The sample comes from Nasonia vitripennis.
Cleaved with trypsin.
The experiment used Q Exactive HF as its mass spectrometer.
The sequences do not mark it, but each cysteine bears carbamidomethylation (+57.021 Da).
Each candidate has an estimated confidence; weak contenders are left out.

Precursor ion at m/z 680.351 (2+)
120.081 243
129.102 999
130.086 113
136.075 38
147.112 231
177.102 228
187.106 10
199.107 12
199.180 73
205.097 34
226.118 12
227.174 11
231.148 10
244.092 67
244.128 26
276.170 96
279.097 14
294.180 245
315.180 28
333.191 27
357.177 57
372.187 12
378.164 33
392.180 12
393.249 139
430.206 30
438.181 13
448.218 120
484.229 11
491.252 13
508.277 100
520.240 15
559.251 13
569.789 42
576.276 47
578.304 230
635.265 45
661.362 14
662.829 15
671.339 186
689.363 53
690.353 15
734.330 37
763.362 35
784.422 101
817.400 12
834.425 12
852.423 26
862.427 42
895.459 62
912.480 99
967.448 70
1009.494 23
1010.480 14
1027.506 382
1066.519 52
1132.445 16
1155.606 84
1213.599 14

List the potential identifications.
GFKDQIYDVFK [almost certain]

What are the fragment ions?
120.08 imm F, 129.10 y1-H2O, 130.09 y1-NH3, 136.08 imm Y, 147.11 y1, 177.10 a2, 205.10 b2, 244.09 internal DQ, 244.13 internal KD, 276.17 y2-H2O, 279.10 internal YD, 294.18 y2, 315.18 b3-H2O, 333.19 b3, 357.18 internal DQI, 372.19 internal KDQ, 378.16 internal YDV, 392.18 internal IYD, 393.25 y3, 430.21 b4-H2O, 448.22 b4, 484.23 b8++, 491.25 y4-NH3, 508.28 y4, 520.24 internal DQIY, 559.25 b5-NH3, 569.79 y9-NH3++, 576.28 b5, 578.30 y9++, 661.36 a6, 671.34 y5, 689.36 b6, 784.42 y6, 852.42 b7, 895.46 y7-NH3, 912.48 y7, 967.45 b8, 1009.49 y8-H2O, 1010.48 y8-NH3, 1027.51 y8, 1066.52 b9, 1155.61 y9

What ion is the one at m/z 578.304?
At m/z 578.304 the ion is y9++, which denotes the last 9 residues (KDQIYDVFK), charge 2+.